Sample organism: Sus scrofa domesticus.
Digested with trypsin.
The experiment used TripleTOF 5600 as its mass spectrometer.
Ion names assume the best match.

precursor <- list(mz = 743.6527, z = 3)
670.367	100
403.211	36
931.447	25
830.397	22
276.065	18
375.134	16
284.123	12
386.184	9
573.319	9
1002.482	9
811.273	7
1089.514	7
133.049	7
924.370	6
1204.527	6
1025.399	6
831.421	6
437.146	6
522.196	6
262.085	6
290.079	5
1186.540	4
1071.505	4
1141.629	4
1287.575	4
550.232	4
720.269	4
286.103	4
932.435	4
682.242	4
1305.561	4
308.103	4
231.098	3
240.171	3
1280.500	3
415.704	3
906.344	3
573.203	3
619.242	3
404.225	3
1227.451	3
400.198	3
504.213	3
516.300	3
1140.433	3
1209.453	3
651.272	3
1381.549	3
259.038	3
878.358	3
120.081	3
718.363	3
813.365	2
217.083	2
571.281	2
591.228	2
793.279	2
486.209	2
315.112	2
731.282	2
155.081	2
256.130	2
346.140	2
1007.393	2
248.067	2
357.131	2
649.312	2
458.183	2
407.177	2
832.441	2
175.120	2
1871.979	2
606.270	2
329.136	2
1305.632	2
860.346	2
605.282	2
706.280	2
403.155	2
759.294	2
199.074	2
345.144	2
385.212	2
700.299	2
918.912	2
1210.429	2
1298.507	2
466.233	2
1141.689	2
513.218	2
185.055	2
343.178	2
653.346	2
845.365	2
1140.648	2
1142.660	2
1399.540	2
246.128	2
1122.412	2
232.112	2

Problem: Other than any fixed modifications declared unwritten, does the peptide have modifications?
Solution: Yes. What should be reported: carbamidomethylation on C2, carbamidomethylation on C5 and carbamidomethylation on C13.

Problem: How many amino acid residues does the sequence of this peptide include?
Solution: The peptide is 19 residues long.

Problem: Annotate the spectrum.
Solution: 120.081 = F immonium, 155.081 = PG internal, 175.120 = y1, 217.083 = TD internal, 248.067 = a2, 262.085 = TC[Carbamidomethyl] internal, 276.065 = b2, 290.079 = C[Carbamidomethyl]E internal, 308.103 = FC[Carbamidomethyl] internal, 315.112 = C[Carbamidomethyl]PG internal, 375.134 = b3, 386.184 = y3-NH3, 403.211 = y3, 407.177 = C[Carbamidomethyl]VF internal, 415.704 = y7^2, 437.146 = FC[Carbamidomethyl]E internal, 466.233 = y8^2, 504.213 = C[Carbamidomethyl]ELT internal, 516.300 = y4, 522.196 = b4, 550.232 = FC[Carbamidomethyl]EL internal, 573.319 = y5, 653.346 = y6-NH3, 670.367 = y6, 682.242 = b5, 793.279 = b6-H2O, 811.273 = b6, 813.365 = y7-NH3, 830.397 = y7, 845.365 = y15-H2O^2, 906.344 = b7-H2O, 918.912 = y16-H2O^2, 924.370 = b7, 931.447 = y8, 1002.482 = y9, 1007.393 = b8-H2O, 1025.399 = b8, 1071.505 = y10-H2O, 1089.514 = y10, 1122.412 = b9-H2O, 1140.433 = b9, 1186.540 = y11-H2O, 1204.527 = y11, 1209.453 = b10-H2O, 1227.451 = b10, 1280.500 = b11-H2O, 1287.575 = y12-H2O, 1298.507 = b11, 1381.549 = b12-H2O, 1399.540 = b12

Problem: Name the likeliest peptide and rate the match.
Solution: DC[Carbamidomethyl]VFC[Carbamidomethyl]ELTDSATC[Carbamidomethyl]PGIPMR
Conf.: secure, 99%

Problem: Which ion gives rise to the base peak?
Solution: Identity of m/z 670.367: y6 - the last 6 residues (PGIPMR), charge 1+.

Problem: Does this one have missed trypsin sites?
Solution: No missed cleavages.

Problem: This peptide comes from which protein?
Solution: Sperm acrosome associated 4 (SPACA4, D5K890), residues 22 to 40.